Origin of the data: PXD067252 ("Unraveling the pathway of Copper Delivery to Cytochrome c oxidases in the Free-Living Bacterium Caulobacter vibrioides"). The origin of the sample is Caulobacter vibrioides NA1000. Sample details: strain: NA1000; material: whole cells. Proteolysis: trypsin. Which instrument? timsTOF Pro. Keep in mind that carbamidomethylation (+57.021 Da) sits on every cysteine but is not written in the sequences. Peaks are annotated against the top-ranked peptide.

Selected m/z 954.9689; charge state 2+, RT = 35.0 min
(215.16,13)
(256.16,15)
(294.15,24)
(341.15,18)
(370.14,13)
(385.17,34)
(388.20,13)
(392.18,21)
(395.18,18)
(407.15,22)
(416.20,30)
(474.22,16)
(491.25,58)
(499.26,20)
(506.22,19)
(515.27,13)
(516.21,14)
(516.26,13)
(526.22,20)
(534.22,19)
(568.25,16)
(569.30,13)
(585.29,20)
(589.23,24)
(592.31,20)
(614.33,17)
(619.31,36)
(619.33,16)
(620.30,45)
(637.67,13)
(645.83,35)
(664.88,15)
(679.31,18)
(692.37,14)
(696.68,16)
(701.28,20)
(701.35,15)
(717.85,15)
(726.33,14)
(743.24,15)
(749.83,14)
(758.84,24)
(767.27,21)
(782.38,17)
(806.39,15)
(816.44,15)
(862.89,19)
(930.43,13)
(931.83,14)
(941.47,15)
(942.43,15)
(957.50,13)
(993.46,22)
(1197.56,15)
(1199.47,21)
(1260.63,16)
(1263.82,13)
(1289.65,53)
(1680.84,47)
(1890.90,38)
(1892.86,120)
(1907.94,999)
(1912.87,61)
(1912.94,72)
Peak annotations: none made
Candidate peptides: not identified